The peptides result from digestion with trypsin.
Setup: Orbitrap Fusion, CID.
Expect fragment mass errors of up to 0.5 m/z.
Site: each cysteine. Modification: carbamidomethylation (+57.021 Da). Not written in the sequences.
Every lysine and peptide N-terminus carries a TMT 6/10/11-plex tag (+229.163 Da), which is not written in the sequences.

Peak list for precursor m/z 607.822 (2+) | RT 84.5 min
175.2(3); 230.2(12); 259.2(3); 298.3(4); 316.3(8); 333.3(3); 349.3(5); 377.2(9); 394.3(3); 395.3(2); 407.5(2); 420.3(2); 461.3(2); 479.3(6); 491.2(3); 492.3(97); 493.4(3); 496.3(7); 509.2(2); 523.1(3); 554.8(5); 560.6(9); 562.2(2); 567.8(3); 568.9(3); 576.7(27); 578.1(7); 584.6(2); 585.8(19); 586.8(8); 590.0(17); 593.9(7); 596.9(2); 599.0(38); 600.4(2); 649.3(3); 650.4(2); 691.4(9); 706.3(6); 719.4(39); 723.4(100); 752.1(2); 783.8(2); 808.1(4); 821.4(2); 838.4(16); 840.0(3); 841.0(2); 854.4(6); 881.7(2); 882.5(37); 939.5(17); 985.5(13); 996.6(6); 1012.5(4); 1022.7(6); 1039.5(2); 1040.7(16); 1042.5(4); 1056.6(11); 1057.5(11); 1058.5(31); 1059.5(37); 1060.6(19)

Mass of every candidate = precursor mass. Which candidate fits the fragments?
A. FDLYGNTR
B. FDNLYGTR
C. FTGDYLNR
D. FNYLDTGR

B fits best. Matched b and y ions stand at 7 for A, 11 for B, 5 for C and 7 for D.

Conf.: 0.99
Matched peaks:
| m/z | ion |
|---|---|
| 175.2 | y1 |
| 333.3 | y3 |
| 496.3 | y4 |
| 723.4 | y6 |
| 838.4 | y7 |
| 377.2 | b1 |
| 492.3 | b2 |
| 719.4 | b4 |
| 882.5 | b5 |
| 939.5 | b6 |
| 1040.7 | b7 |
| 259.2 | y2-NH3 |
| 316.3 | y3-NH3 |
| 479.3 | y4-NH3 |
| 706.3 | y6-NH3 |
| 821.4 | y7-NH3 |
| 349.3 | a1 |
| 691.4 | a4 |
| 854.4 | a5 |
| 599.0 | precursor-H2O²⁺ |
| 493.4 | b2 iso1 |